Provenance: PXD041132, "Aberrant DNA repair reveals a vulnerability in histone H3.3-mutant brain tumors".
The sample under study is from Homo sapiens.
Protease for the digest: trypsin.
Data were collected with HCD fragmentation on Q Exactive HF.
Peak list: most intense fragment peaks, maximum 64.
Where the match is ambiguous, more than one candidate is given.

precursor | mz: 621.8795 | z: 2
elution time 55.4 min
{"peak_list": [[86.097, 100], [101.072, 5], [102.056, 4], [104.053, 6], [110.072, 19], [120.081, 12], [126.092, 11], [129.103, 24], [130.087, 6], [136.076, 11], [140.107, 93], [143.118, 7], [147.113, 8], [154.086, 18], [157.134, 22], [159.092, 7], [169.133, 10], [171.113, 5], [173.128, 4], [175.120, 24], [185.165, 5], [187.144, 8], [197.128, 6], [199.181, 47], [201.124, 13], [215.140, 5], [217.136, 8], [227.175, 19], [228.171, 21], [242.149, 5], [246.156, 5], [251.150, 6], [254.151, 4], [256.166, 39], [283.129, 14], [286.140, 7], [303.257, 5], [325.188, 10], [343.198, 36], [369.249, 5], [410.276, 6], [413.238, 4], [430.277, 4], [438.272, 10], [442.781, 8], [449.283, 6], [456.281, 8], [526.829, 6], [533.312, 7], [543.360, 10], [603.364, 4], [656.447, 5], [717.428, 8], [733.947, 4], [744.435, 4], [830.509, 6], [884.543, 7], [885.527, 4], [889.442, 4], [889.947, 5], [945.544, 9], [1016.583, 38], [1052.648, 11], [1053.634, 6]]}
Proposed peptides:
1. IIADIK(prop)K(prop)MAK (strong, 90%)
Modifications: propionylation on K6 and propionylation on K7
Elemental formula: C57H103N13O15S
Theoretical neutral mass: 1241.7417 Da
Backbone bonds with an ion: 6 of 9
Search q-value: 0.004
Protein: Charged multivesicular body protein 2a (CHMP2A, O43633)
Location: 43-52
Order taken from the database: K7-A9
Fragment matches: [(86.097, "L/I immonium"), (104.053, "M immonium"), (129.103, "y1-H2O+"), (130.087, "y1-NH3+"), (147.113, "y1+"), (199.181, "a2+"), (201.124, "y2-NH3+"), (227.175, "b2+"), (413.238, "b4+"), (533.312, "y4+"), (717.428, "y5+"), (830.509, "y6+"), (945.544, "y7+"), (1016.583, "y8+")]